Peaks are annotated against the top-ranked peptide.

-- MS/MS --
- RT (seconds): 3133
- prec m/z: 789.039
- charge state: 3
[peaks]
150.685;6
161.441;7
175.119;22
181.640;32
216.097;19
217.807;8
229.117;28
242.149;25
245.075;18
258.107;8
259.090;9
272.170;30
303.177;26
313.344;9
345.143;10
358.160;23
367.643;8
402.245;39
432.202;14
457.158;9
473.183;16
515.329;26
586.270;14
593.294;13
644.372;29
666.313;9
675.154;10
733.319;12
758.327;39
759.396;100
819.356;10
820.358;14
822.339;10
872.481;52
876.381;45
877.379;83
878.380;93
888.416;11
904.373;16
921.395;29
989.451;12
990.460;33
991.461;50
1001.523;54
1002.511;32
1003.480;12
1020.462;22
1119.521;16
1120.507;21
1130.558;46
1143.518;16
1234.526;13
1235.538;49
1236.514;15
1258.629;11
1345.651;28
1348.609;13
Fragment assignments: y1 (175.12), internal SQ (216.10), internal ID (229.12), b2 (242.15), internal DE (245.08), internal QE (258.11), internal EE (259.09), y2 (303.18), internal EID (358.16), y3 (402.25), y4 (515.33), y5 (644.37), b7 (758.33), y6 (759.40), y7 (872.48), b8-NH3 (904.37), b8 (921.40), y17-NH3++ (989.45), y8 (1001.52), b9 (1020.46), y9 (1130.56), b11 (1235.54), y10 (1258.63), y11 (1345.65)
Peptide candidates:
* LQEANSDYVSQEEIDELVQR	0.99
Modifications: none
Chemical formula: C99H157N27O40
Theoretical neutral mass: 2364.1081 Da
Matched intensity: 51%
Backbone bonds with an ion: 14 of 19
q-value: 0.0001
Protein: GTP-binding protein RHO5 (RHO5, P53879)
Location: 170-189
Neutral mass: 2364.095 Da
Order not shown by the fragments: L1-Q2, E3-D7

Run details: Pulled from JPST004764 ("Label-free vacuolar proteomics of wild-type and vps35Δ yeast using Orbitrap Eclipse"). The analysed material came from Saccharomyces cerevisiae. Vacuole isolation from stationary-phase cells; digestion with the Preomics iST kit; label-free DDA on an Orbitrap Eclipse with FAIMS (-45/-65 V); Proteome Discoverer search against UniProt yeast, 1% FDR. Experimental condition: strain: BY4741; material: isolated vacuoles; genotype: vps35 deletion; time: stationary phase. Proteins were subjected to digestion with trypsin. The measurements used Orbitrap Eclipse as the mass spectrometer and HCD for fragmentation.